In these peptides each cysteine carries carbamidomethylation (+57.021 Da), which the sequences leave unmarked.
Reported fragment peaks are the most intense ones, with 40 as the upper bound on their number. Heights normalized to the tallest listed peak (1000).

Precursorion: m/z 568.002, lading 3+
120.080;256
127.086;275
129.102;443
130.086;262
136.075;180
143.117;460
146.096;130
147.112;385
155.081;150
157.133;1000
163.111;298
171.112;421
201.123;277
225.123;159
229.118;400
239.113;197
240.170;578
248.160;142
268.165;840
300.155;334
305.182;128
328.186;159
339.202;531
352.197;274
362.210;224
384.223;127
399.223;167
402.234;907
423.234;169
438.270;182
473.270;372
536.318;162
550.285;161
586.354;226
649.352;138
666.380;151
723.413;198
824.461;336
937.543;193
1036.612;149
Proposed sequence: [Delta:H(2)C(2)]-LQAVEVVITHLAPGTK [fairly high]
Theoretical neutral mass: 1700.9825 Da | Intensity explained: 82% | Backbone bonds with an ion: 13 of 15 | Source protein: Calcium-regulated heat-stable protein 1 (CARHSP1, Q9Y2V2) | Order not fixed by the main ion series: L1-Q2, E5-V6
Fragment matches: 127.086 = int. PG-CO, 129.102 = y1-H2O, 130.086 = y1-NH3, 143.117 = int. AV-CO, 147.112 = y1, 155.081 = int. PG, 171.112 = int. AV, 201.123 = int. VE-CO, 229.118 = int. VE, 239.113 = int. TH, 240.170 = a2, 248.160 = y2, 268.165 = b2, 300.155 = int. AVE, 305.182 = y3, 328.186 = int. VEV, 339.202 = b3, 352.197 = int. ITH, 362.210 = y7^2, 384.223 = y4-H2O, 399.223 = int. AVEV, 402.234 = y4, 423.234 = int. THLA, 438.270 = b4, 473.270 = y5, 550.285 = b5-NH3, 586.354 = y6, 649.352 = b6-NH3, 666.380 = b6, 723.413 = y7, 824.461 = y8, 937.543 = y9, 1036.612 = y10

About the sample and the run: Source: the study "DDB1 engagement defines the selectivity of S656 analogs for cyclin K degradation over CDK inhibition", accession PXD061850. The sample was taken from Homo sapiens. Recorded for this sample: strain: OCI-AML5; material: cells. Proteins were proteolysed with trypsin. Fragmentation by HCD; spectra measured on Q Exactive HF.